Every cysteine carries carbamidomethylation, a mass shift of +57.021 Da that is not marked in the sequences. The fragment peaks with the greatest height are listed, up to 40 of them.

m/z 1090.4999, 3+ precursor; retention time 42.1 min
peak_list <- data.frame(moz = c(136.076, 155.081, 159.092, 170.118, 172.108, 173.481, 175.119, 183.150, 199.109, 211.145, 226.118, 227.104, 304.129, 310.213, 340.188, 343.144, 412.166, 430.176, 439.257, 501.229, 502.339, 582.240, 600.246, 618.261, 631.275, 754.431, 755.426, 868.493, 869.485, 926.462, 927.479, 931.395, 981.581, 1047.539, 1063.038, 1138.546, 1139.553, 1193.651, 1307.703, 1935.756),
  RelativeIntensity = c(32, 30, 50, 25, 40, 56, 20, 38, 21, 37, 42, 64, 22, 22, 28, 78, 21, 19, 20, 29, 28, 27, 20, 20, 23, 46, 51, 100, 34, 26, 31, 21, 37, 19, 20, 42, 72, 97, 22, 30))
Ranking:
#1 STSGPGMPMNWPQFEEWNPDLPHTTAK(hib)K | 0.35
Neutral mass: 3268.478 Da
Ion assignments: 868.493 is y7 | 981.581 is y8 | 1193.651 is y10 | 1307.703 is y11 | 618.261 is b7 | 600.246 is b7-H2O | 343.144 is PMN internal | 412.166 is EWN-H2O internal | 430.176 is EWN internal | 631.275 is PQFEE internal | 159.092 is imm W

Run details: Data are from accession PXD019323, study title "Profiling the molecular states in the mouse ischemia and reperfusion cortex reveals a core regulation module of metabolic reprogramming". Derived from Mus musculus. Peptides were produced with trypsin as the protease. Mass spectrometer Q Exactive Plus, fragmentation HCD.